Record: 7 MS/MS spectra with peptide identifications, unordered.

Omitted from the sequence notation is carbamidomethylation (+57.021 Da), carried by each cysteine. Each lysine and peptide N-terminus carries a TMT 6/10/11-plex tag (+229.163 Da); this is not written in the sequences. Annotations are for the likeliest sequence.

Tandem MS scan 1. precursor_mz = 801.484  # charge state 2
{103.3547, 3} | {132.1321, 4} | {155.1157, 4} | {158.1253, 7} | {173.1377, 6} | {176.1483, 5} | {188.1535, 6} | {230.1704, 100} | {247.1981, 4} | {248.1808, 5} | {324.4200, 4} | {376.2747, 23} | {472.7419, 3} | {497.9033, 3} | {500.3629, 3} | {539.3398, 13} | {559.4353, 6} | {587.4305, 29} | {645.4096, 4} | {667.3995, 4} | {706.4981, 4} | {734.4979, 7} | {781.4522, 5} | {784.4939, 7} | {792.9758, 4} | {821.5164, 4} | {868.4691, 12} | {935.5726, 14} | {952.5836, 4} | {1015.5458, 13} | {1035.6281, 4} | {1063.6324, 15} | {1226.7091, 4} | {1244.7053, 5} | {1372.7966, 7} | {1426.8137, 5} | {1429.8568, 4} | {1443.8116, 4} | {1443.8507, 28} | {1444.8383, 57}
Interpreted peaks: intact tag (230.17), y1 (376.27), y2 (539.34), a1 (559.44), b1 (587.43), y3 (667.40), a2 (706.50), b2 (734.50), y4 (781.45), p-NH3++ (792.98), y5 (868.47), b4 (935.57), y6 (1015.55), b5 (1063.63), b6 (1226.71)
Peptide call: KFSNQYK [99%]

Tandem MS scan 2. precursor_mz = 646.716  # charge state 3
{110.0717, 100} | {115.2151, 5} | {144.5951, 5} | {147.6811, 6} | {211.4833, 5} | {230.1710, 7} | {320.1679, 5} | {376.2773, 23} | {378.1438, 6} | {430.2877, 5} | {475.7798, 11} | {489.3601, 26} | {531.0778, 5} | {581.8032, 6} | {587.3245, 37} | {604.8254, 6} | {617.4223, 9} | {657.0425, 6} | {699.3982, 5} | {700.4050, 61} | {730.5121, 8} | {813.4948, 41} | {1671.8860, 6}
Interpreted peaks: imm. H (110.07), intact tag (230.17), y1 (376.28), a2 (430.29), b6++ (475.78), y2 (489.36), b3 (587.32), b8++ (604.83), y3 (617.42), b4 (700.41), y4 (730.51), b5 (813.49)
Peptide call: DIEIIHEELQLK [99%]

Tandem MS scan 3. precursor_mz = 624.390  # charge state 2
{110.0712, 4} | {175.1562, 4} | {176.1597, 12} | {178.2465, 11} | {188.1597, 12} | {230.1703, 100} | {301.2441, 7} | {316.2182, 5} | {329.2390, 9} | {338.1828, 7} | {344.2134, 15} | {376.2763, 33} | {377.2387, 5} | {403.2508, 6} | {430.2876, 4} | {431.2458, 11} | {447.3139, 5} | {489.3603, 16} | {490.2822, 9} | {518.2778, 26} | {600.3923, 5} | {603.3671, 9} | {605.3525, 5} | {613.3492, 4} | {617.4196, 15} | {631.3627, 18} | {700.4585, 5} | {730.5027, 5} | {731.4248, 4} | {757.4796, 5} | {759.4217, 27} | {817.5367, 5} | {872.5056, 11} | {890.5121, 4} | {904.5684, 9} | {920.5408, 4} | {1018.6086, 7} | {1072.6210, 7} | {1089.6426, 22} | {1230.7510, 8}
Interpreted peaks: intact tag (230.17), a1 (316.22), b1 (344.21), y1 (376.28), a2 (403.25), b2 (431.25), y2 (489.36), a3 (490.28), b3 (518.28), y3-NH3 (600.39), a4 (603.37), b4-H2O (613.35), y3 (617.42), b4 (631.36), y4 (730.50), a5 (731.42), b5 (759.42), y5 (817.54), b6 (872.51), y6 (904.57)
Peptide call: NSSIQLK [99%]

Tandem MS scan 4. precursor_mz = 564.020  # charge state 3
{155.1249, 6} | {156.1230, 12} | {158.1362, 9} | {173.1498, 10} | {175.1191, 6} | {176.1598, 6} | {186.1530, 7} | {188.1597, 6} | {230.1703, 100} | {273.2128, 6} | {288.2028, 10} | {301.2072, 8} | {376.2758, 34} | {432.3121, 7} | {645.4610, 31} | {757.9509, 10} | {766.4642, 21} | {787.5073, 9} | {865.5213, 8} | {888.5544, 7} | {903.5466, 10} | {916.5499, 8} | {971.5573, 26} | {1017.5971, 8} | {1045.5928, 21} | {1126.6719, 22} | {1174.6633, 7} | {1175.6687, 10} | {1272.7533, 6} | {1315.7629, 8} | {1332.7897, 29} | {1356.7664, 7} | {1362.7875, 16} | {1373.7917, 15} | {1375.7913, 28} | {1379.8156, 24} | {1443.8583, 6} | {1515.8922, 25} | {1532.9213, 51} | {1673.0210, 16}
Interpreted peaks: intact tag (230.17), a1 (273.21), b1 (301.21), y1 (376.28), y3 (645.46), b3 (787.51), a4 (888.55), y5 (903.55), b4 (916.55), a5 (1017.60), b5 (1045.59)
Peptide call: AKEEELRK [98%]

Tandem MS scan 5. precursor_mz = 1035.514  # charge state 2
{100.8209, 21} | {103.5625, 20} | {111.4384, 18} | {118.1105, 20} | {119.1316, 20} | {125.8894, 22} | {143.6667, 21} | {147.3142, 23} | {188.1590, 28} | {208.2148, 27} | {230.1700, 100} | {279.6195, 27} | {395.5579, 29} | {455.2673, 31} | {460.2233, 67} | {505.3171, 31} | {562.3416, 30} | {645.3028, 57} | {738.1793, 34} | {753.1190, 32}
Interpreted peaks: intact tag (230.17), b2 (460.22), y2 (505.32), y3 (562.34), b4 (645.30)
Peptide call: DDQGLSSDSSSSLGEK [90%]

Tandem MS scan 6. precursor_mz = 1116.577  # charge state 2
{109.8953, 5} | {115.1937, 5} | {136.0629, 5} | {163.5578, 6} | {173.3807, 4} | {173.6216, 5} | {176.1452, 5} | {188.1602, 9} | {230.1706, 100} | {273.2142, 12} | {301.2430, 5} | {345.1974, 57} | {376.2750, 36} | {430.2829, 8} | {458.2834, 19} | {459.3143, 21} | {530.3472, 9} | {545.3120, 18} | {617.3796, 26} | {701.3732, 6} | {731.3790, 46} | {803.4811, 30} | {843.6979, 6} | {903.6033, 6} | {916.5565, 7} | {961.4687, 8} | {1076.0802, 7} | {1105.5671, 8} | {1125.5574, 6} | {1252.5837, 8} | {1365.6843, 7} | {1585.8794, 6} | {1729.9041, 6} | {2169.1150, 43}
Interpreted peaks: intact tag (230.17), b1 (345.20), y1 (376.28), a2 (430.28), b2 (458.28), y2-CH4SO (459.31), y3-CH4SO (530.35), b3 (545.31), y4-CH4SO (617.38), b5 (731.38), y6-CH4SO (803.48), b7 (961.47), b9 (1252.58), b10 (1365.68)
Peptide call: DLSADTEYQISVSAM[Oxidation]K [99%]

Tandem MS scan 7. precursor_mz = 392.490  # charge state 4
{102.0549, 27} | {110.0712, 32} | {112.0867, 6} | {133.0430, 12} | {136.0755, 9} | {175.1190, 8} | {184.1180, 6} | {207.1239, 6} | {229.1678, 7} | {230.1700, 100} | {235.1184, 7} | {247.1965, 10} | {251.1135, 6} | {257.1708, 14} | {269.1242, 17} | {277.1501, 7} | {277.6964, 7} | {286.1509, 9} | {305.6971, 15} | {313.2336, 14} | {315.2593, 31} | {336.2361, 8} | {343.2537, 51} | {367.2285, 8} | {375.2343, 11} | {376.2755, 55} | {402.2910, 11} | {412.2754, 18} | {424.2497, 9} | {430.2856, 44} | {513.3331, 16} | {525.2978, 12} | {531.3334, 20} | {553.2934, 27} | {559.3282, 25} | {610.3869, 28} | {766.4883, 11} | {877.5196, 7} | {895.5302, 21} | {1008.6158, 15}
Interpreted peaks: imm. E (102.05), imm. H (110.07), imm. R-NH3 (112.09), int(PH-CO) (207.12), intact tag (230.17), int(PH) (235.12), y2++ (257.17), int(ER) (286.15), y3++ (305.70), a1 (315.26), b1 (343.25), y4-NH3++ (375.23), y1 (376.28), a2 (402.29), b2-H2O (412.28), b2 (430.29), y2 (513.33), a3 (531.33), b3 (559.33), y3 (610.39), y4 (766.49), y5-H2O (877.52), y5 (895.53), y6 (1008.62)
Peptide call: LSELERPHK [99%]

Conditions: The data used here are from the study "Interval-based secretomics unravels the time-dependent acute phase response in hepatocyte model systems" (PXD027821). The sample was sourced from Homo sapiens. Peptides were produced with trypsin as the protease. The peptides were measured on Q Exactive.